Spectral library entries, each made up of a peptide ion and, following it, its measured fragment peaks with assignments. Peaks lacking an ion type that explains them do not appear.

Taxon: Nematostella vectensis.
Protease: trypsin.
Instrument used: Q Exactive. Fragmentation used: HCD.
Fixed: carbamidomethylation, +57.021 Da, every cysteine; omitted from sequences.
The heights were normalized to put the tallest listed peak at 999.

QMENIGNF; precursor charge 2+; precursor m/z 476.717
84.045   61 <imm. E-18>, 86.097   999 <imm. L/I>, 87.056   129 <imm. N>, 101.072   53 <a1>, 102.056   58 <imm. E>
104.054   85 <imm. M>, 120.081   929 <imm. F>, 166.087   327 <y1>, 172.072   111 <internal-GN>, 226.082   32 <internal-EN-18>
243.080   64 <b2-17>, 244.093   77 <internal-EN>, 260.107   41 <b2>, 263.104   71 <y2-17>, 280.130   37 <y2>
375.136   35 <internal-MEN>, 389.150   50 <b3>, 485.181   113 <b4-18>, 486.168   68 <b4-17>, 503.194   153 <b4>
598.264   36 <b5-18>, 599.255   77 <b5-17>, 770.311   21 <b7-17>
Probability: 98%

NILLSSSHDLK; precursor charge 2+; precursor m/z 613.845
86.097   655 <imm. L/I>, 87.056   48 <a1>, 88.040   24 <imm. D>, 110.072   140 <imm. H>, 129.103   243 <y1-18>
130.087   48 <y1-17>, 147.113   150 <y1>, 173.129   43 <internal-LS-28>, 183.113   107 <internal-LS-18>, 199.182   76 <internal-IL-28>
200.140   999 <a2>, 201.123   83 <internal-LS>, 227.175   26 <internal-IL>, 228.135   548 <b2>, 253.093   23 <internal-HD>
260.198   81 <y2>, 313.224   23 <a3>, 341.219   299 <b3>, 375.226   22 <y3>, 500.275   68 <y9^2>
512.287   21 <y4>, 599.315   24 <y5>, 686.348   95 <y6>, 773.380   320 <y7>, 868.453   21 <y8-18>
886.465   349 <y8>, 999.551   417 <y9>
Probability: 99%